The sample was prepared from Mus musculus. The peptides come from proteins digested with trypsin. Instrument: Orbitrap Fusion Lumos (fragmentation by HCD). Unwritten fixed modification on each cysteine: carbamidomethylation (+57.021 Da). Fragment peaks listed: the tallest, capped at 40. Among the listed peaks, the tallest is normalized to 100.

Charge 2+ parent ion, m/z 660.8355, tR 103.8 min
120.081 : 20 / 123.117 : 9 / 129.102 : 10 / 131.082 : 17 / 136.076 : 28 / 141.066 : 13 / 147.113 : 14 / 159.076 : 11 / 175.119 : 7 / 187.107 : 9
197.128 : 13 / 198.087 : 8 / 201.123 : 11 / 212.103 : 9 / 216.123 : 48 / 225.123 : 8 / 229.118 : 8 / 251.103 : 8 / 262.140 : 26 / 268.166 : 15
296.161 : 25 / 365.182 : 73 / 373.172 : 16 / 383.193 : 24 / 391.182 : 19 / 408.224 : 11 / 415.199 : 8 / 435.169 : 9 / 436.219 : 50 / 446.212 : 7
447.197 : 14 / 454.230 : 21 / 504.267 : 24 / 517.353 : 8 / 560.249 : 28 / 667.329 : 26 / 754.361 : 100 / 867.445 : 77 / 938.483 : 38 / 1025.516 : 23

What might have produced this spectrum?
(-17.03)-QLASALSYLEDK, 0.99

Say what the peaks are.
m/z 147.113: y1 +K
m/z 262.140: y2 +D
m/z 391.182: y3 +E
m/z 504.267: y4 +L
m/z 667.329: y5 +Y
m/z 754.361: y6 +S
m/z 867.445: y7 +L
m/z 938.483: y8 +A
m/z 1025.516: y9 +S
m/z 225.123: b2 +(-17.03)-QL
m/z 296.161: b3 +A
m/z 383.193: b4 +S
m/z 454.230: b5 +A
m/z 129.102: y1-H2O
m/z 373.172: y3-H2O
m/z 365.182: b4-H2O
m/z 436.219: b5-H2O
m/z 197.128: a2
m/z 268.166: a3
m/z 131.082: AS-CO internal
m/z 141.066: AS-H2O internal
m/z 159.076: AS internal
m/z 201.123: LS internal
m/z 251.103: SY internal
m/z 136.076: imm. Y

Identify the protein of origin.
Tyrosine-protein kinase JAK1 (Jak1, P52332), residues 696 to 707 (shared; other genes: 1).

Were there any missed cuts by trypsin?
There are none.

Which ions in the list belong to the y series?
y1, y2, y3, y4, y5, y6, y7, y8 and y9.